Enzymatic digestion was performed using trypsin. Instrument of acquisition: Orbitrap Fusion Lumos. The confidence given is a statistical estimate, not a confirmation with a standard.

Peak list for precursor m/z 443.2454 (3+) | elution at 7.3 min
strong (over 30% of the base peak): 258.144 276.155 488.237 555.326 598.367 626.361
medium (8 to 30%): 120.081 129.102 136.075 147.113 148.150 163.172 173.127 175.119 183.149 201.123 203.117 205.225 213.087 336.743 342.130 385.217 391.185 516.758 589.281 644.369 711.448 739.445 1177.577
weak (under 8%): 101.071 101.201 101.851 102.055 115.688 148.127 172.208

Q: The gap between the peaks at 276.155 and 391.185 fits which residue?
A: A difference of 115.030 is observed; it matches aspartate (D), residue mass 115.027.

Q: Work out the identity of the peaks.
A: y1 (147.11), y2 (276.16), y3 (391.19), y4 (488.24), y5 (589.28), b3 (385.22), b5 (555.33), b6 (626.36), b7 (739.45), y1-18 (129.10), y2-18 (258.14), a6 (598.37), a7 (711.45), int(PD) (213.09), int(PDE) (342.13), immonium E (102.06)

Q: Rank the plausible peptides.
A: LRDLGALTPDEK, probability 0.99